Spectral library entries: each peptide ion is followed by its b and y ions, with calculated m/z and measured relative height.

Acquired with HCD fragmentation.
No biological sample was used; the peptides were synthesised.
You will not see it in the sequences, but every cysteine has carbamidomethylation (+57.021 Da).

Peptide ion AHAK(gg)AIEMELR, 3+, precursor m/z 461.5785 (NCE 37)
peak 175.119 44 [y1+]
peak 209.103 95 [b2+]
peak 261.643 2 [b4++]
peak 274.647 3 [y4++]
peak 280.140 39 [b3+]
peak 288.203 77 [y2+]
peak 297.161 12 [b5++]
peak 417.246 39 [y3+]
peak 522.278 11 [b4+]
peak 548.286 86 [y4+]
peak 593.315 16 [b5+]
peak 677.329 100 [y5+]
peak 706.399 3 [b6+]
peak 790.413 18 [y6+]
peak 835.442 2 [b7+]
peak 861.450 21 [y7+]

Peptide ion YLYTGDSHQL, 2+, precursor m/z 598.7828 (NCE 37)
peak 132.102 9 [y1+]
peak 260.160 18 [y2+]
peak 277.155 100 [b2+]
peak 397.219 60 [y3+]
peak 484.251 42 [y4+]
peak 656.300 50 [y6+]
peak 757.348 69 [y7+]
peak 920.411 67 [y8+]
peak 1033.495 9 [y9+]

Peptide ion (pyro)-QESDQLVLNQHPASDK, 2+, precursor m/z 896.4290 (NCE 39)
peak 147.113 16 [y1+]
peak 241.082 30 [b2+]
peak 262.140 8 [y2+]
peak 328.114 19 [b3+]
peak 349.172 26 [y3+]
peak 420.209 15 [y4+]
peak 443.141 56 [b4+]
peak 517.262 100 [y5+]
peak 571.199 40 [b5+]
peak 654.321 13 [y6+]
peak 684.284 34 [b6+]
peak 782.379 3 [y7+]
peak 783.352 4 [b7+]
peak 896.436 31 [b8+]
peak 1009.506 19 [y9+]
peak 1108.575 13 [y10+]
peak 1221.659 3 [y11+]

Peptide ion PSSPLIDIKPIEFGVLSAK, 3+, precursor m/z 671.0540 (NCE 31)
peak 147.113 12 [y1+]
peak 185.092 27 [b2+]
peak 218.150 7 [y2+]
peak 272.124 17 [b3+]
peak 305.182 16 [y3+]
peak 369.177 1 [b4+]
peak 418.266 13 [y4+]
peak 482.261 15 [b5+]
peak 517.334 3 [y5+]
peak 524.805 2 [b10++]
peak 530.805 31 [y10++]
peak 574.356 12 [y6+]
peak 581.348 4 [b11++]
peak 594.853 13 [y11++]
peak 595.345 20 [b6+]
peak 651.395 9 [y12++]
peak 708.909 10 [y13++]
peak 710.372 26 [b7+]
peak 721.424 18 [y7+]
peak 747.914 1 [b14++]
peak 765.451 17 [y14++]
peak 821.993 7 [y15++]
peak 823.456 9 [b8+]
peak 850.467 25 [y8+]
peak 870.519 34 [y16++]
peak 897.506 2 [b17++]
peak 914.035 24 [y17++]
peak 951.551 3 [b9+]
peak 957.551 21 [y18++]
peak 963.551 10 [y9+]
peak 1060.604 100 [y10+]
peak 1188.699 12 [y11+]
peak 1301.783 5 [y12+]
peak 1416.810 8 [y13+]
peak 1529.894 2 [y14+]

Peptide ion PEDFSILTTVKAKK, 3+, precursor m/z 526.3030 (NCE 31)
peak 147.113 69 [y1+]
peak 227.103 28 [b2+]
peak 275.208 6 [y2+]
peak 287.208 2 [y5++]
peak 337.732 6 [y6++]
peak 342.130 29 [b3+]
peak 346.245 12 [y3+]
peak 388.255 18 [y7++]
peak 444.797 11 [y8++]
peak 474.340 18 [y4+]
peak 489.198 14 [b4+]
peak 544.856 11 [y10++]
peak 573.408 16 [y5+]
peak 576.230 30 [b5+]
peak 618.390 8 [y11++]
peak 651.851 3 [b12++]
peak 674.456 27 [y6+]
peak 675.903 31 [y12++]
peak 689.314 24 [b6+]
peak 715.898 100 [b13++]
peak 740.424 24 [y13++]
peak 775.504 48 [y7+]
peak 802.398 6 [b7+]
peak 888.588 21 [y8+]
peak 1001.672 3 [y9+]
peak 1088.704 3 [y10+]

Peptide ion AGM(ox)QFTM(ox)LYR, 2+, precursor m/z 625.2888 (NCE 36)
peak 129.066 14 [b2+]
peak 175.119 72 [y1+]
peak 276.101 89 [b3+]
peak 338.182 65 [y2+]
peak 350.178 4 [y5++]
peak 404.160 7 [b4+]
peak 451.266 47 [y3+]
peak 598.302 30 [y4+]
peak 699.349 100 [y5+]
peak 846.418 86 [y6+]
peak 974.476 54 [y7+]

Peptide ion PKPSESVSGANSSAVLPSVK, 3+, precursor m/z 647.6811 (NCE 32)
peak 147.113 14 [y1+]
peak 226.155 13 [b2+]
peak 246.181 6 [y2+]
peak 333.213 6 [y3+]
peak 430.266 100 [y4+]
peak 435.222 2 [b9++]
peak 470.740 3 [b10++]
peak 527.762 11 [b11++]
peak 539.282 5 [b5+]
peak 543.350 38 [y5+]
peak 571.278 10 [b12++]
peak 626.314 9 [b6+]
peak 642.419 47 [y6+]
peak 650.312 2 [b14++]
peak 713.456 48 [y7+]
peak 725.383 18 [b7+]
peak 756.389 2 [b16++]
peak 800.488 34 [y8+]
peak 812.415 15 [b8+]
peak 858.444 2 [y18++]
peak 869.436 26 [b9+]
peak 887.520 19 [y9+]
peak 940.473 30 [b10+]
peak 1001.563 9 [y10+]
peak 1054.516 12 [b11+]
peak 1141.548 2 [b12+]
peak 1216.653 2 [y13+]
peak 1299.618 3 [b14+]

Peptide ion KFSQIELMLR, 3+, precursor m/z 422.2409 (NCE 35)
peak 175.119 69 [y1+]
peak 210.125 2 [y3++]
peak 246.134 2 [b4++]
peak 276.171 9 [b2+]
peak 288.203 40 [y2+]
peak 363.203 5 [b3+]
peak 419.243 64 [y3+]
peak 491.261 34 [b4+]
peak 532.328 100 [y4+]
peak 604.345 15 [b5+]
peak 661.370 52 [y5+]
peak 733.388 7 [b6+]
peak 774.454 3 [y6+]

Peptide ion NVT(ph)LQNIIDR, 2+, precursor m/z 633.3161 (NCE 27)
peak 175.119 15 [y1+]
peak 214.119 44 [b2+]
peak 290.146 17 [y2+]
peak 379.711 5 [y6++]
peak 395.133 33 [b3+]
peak 403.230 31 [y3+]
peak 436.253 2 [y7++]
peak 508.217 7 [b4+]
peak 516.314 14 [y4+]
peak 630.357 60 [y5+]
peak 636.275 5 [b5+]
peak 758.416 100 [y6+]
peak 863.402 5 [b7+]
peak 871.500 47 [y7+]
peak 976.486 1 [b8+]
peak 1052.514 57 [y8+]

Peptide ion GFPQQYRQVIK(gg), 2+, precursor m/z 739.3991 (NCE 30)
peak 205.097 3 [b2+]
peak 261.156 63 [y1+]
peak 374.240 27 [y2+]
peak 552.783 2 [b9++]
peak 588.828 3 [y8++]
peak 637.354 100 [y9++]
peak 710.888 3 [y10++]
peak 721.330 2 [b6+]
peak 757.468 10 [y5+]
peak 877.432 2 [b7+]
peak 920.531 18 [y6+]
peak 1005.490 5 [b8+]
peak 1048.590 32 [y7+]
peak 1104.558 13 [b9+]
peak 1176.648 11 [y8+]
peak 1217.643 22 [b10+]
peak 1273.701 18 [y9+]

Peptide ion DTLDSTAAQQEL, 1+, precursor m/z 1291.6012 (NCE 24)
peak 261.145 5 [y2+]
peak 330.166 2 [b3+]
peak 389.203 24 [y3+]
peak 445.193 7 [b4+]
peak 517.262 64 [y4+]
peak 532.225 8 [b5+]
peak 588.299 48 [y5+]
peak 633.273 14 [b6+]
peak 659.336 39 [y6+]
peak 704.310 49 [b7+]
peak 760.384 19 [y7+]
peak 775.347 97 [b8+]
peak 847.416 16 [y8+]
peak 903.405 82 [b9+]
peak 962.443 13 [y9+]
peak 1031.464 93 [b10+]
peak 1075.527 9 [y10+]
peak 1160.507 100 [b11+]

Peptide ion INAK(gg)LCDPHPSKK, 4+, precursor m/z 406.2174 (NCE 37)
peak 147.113 20 [y1+]
peak 228.134 17 [b2+]
peak 230.150 3 [y4++]
peak 275.208 15 [y2+]
peak 298.679 11 [y5++]
peak 299.171 6 [b3+]
peak 347.206 20 [y6++]
peak 362.240 13 [y3+]
peak 459.293 100 [y4+]
peak 484.735 6 [y8++]
peak 541.277 5 [y9++]
peak 596.352 9 [y5+]
peak 693.404 31 [y6+]
peak 808.431 4 [y7+]
peak 968.462 7 [y8+]
peak 1081.546 4 [y9+]